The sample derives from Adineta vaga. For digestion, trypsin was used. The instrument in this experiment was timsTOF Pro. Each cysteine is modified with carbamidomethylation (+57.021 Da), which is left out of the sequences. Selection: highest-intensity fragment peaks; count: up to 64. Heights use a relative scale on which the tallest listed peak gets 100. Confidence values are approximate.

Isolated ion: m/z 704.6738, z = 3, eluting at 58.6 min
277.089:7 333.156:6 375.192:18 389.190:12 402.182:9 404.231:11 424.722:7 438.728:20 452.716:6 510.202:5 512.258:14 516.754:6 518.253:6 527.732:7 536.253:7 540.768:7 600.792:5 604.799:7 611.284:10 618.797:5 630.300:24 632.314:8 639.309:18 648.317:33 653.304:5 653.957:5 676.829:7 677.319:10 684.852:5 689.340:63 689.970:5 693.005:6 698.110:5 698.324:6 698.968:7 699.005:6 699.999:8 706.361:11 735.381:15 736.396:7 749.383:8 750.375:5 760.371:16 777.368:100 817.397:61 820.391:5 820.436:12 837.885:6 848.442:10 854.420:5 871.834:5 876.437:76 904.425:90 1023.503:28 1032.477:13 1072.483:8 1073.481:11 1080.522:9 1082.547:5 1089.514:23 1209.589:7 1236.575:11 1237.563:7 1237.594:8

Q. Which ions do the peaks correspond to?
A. b6 at 777.368, y9 at 904.425, b7 at 876.437, y6 at 689.340, y8 at 817.397, b11^2 at 648.317, b8 at 1023.503, b5 at 630.300, y11 at 1089.514, b7^2 at 438.728, b11-H2O^2 at 639.309, y7 at 760.371, b8^2 at 512.258, y10 at 1032.477, b6^2 at 389.190, y3 at 404.231, y12 at 1236.575, y11-NH3 isotope at 1073.481, a7 at 848.442, b9 at 1080.522, y11-NH3 at 1072.483, y5 at 632.314, b10^2 at 604.799, b9^2 at 540.768, b12^2 at 676.829, y11-H2O^2 at 536.253, y10^2 at 516.754, int(FGQ) at 333.156, parent-NH3^3 at 699.005, y9^2 at 452.716, y12^2 at 618.797

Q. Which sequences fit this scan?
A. {"FRPDNFVFGQSGAGNNWAK": 0.99}